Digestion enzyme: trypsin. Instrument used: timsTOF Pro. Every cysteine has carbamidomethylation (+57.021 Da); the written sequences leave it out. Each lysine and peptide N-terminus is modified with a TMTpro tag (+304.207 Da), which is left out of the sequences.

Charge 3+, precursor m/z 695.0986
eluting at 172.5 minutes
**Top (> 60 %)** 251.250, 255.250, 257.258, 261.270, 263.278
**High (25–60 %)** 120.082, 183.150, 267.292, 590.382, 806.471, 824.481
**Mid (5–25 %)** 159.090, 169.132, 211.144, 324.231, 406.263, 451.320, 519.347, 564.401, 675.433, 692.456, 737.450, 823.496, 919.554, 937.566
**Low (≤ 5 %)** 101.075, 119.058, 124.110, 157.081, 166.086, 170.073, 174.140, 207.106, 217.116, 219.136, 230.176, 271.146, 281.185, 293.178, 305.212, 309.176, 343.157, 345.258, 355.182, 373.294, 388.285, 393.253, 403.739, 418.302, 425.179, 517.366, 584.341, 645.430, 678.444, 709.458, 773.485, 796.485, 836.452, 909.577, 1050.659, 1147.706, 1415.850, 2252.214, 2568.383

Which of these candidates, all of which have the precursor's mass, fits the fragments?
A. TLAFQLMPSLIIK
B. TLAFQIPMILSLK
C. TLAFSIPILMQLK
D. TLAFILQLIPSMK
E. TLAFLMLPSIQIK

C, that is, TLAFSIPILMQLK.

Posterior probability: 99%
Interpreted peaks: 451.320 [y1+]; 564.401 [y2+]; 692.456 [y3+]; 823.496 [y4+]; 406.263 [b1+]; 519.347 [b2+]; 590.382 [b3+]; 737.450 [b4+]; 824.481 [b5+]; 937.566 [b6+]; 1147.706 [b8+]; 675.433 [y3-NH3+]; 403.739 [y4-NH3++]; 806.471 [b5-H2O+]; 919.554 [b6-H2O+]; 709.458 [a4+]; 796.485 [a5+]; 909.577 [a6+]; 120.082 [imm(F)]; 305.212 [whole tag]